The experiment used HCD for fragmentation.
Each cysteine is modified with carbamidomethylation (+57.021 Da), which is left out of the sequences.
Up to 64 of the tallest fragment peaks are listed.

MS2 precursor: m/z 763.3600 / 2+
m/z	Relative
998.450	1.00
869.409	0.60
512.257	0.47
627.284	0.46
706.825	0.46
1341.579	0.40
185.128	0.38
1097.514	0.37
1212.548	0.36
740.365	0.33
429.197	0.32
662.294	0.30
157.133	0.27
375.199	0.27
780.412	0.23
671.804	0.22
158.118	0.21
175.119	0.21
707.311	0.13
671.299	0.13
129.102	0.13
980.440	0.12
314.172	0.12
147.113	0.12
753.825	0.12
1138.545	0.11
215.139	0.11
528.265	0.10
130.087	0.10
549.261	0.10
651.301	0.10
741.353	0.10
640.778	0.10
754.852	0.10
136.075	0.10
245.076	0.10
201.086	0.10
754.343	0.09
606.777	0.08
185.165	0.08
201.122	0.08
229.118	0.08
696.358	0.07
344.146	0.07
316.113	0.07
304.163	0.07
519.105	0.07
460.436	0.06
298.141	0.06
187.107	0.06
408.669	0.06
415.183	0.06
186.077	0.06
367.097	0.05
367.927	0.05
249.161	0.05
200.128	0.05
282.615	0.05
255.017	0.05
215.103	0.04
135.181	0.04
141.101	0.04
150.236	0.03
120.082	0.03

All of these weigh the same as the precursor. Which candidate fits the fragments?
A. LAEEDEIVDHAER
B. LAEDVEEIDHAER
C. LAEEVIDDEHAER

LAEDVEEIDHAER, listed as B. Matching the b and y ions to the spectrum gives 12 for A, 19 for B and 11 for C.

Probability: 99%
Matched peaks:
a2	157.133
y1	175.119
b2	185.128
internal-DV-CO	187.107
internal-AE	201.086
internal-VE-CO	201.122
internal-DV	215.103
internal-VE	229.118
internal-ED	245.076
y2	304.163
b3	314.172
internal-AED	316.113
internal-EDV	344.146
y3	375.199
internal-AEDV	415.183
b4	429.197
y4	512.257
b5	528.265
y9^2+	549.261
y10^2+	606.777
y5	627.284
y11-H2O^2+	662.294
y11^2+	671.299
y12^2+	706.825
y6	740.365
parent-H2O^2+	754.343
parent-NH3^2+	754.852
y7	869.409
y8-H2O	980.440
y8	998.450
y9	1097.514
y10	1212.548
y11	1341.579